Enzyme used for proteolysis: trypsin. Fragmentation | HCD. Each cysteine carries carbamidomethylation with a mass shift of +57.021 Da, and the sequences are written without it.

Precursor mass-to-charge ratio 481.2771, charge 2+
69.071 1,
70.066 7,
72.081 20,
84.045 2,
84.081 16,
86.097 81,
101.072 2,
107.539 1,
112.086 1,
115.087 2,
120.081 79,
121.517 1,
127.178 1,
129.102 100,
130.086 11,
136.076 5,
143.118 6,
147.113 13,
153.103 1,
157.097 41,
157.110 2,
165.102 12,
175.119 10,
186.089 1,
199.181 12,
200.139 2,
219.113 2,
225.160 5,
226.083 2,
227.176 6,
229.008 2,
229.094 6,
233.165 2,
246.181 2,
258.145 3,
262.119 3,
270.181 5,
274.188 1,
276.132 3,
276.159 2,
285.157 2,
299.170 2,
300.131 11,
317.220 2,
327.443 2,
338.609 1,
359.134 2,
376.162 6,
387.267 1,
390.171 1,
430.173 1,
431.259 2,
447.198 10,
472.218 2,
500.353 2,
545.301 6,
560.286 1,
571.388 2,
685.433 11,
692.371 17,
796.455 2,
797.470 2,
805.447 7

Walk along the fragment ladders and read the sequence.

Precursor m/z 481.2771, charge 2+, neutral mass 960.540 Da.

y series, C-terminal end first, starting from the mass of water plus a proton (19.018):
y1 147.113: +128.095 = K
y2 246.181: +99.068 = V
y3 317.220: +71.039 = A
y4 431.259: +114.039 = N
y5 545.301: +114.042 = N
y6 692.371: +147.070 = F
y7 805.447: +113.076 = L/I
From the final y ion to the full peptide (MH+): 156.10 = a gap that may be R, or G + V (this step gives no order)

Starting from a proton (1.007), the b series reads from the N-terminus:
b 157.097: +156.090 = a gap that may be R, or G + V (this step gives no order)
b 270.181: +113.084 = L/I

Partial sequence: <156.090>LFNNAVK. L is written for L/I.

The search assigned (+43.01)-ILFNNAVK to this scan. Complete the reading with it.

156.090: (+43.01)-I, 156.090 by calculation
Total: 960.539 Da calculated, 960.540 Da from the precursor.

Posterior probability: 0.99
Identified fragments: a1 = 129.102, immonium L/I = 86.097, immonium F = 120.081, b1 = 157.097, immonium V = 72.081, y6 = 692.371, immonium K-NH3 = 84.081, y1 = 147.113, y1-NH3 = 130.086, internal-NNA = 300.131, internal-FNNA = 447.198, y7 = 805.447, y5 = 545.301, internal-FNN = 376.162, internal-NN = 229.094, b2 = 270.181, internal-FN = 262.119, y2 = 246.181, y4 = 431.259, y3 = 317.220, internal-NAV = 285.157, internal-NA = 186.089